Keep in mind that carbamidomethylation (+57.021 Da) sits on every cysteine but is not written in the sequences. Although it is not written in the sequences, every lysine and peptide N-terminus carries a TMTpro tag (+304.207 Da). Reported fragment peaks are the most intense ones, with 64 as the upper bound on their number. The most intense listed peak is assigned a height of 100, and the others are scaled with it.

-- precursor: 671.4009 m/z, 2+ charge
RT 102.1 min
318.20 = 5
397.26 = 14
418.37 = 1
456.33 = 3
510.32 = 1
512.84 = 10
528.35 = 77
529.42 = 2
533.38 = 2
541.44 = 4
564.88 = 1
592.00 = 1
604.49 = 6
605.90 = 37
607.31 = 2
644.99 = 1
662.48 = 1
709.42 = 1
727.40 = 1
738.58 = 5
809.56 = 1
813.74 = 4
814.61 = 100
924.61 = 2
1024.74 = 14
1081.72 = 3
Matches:
* LDAPLPIGEL (prob. 0.99)
Modifications: only the fixed ones; Formula: C56[13C]7H105N11[15N]2O18; Theoretical neutral mass: 1340.7876 Da; Precursor error: -0.3 ppm; Share of listed intensity explained: 72%; Cleavages seen: 6 of 9; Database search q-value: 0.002; Source protein: Protein PhoH2 (DEJ46_13845, A0A5P2AQE9); Species: Streptomyces venezuelae; Precursor neutral mass: 1340.787 Da; Order taken from the database: P4-L5, P6-I7, E9-L10
Identified fragments: 318.20 y3; 418.37 b1; 528.35 y5; 529.42 y5 iso1; 533.38 b2; 604.49 b3; 738.58 y7; 814.61 b5; 1024.74 b7; 1081.72 b8

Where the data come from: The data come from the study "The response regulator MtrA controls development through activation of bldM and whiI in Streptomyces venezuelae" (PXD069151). Sample organism: Streptomyces venezuelae. Digested with trypsin. The peptide ions were fragmented by CID; the mass spectrometer was Orbitrap Eclipse. MS2 resolution: low (0.5 m/z tolerance).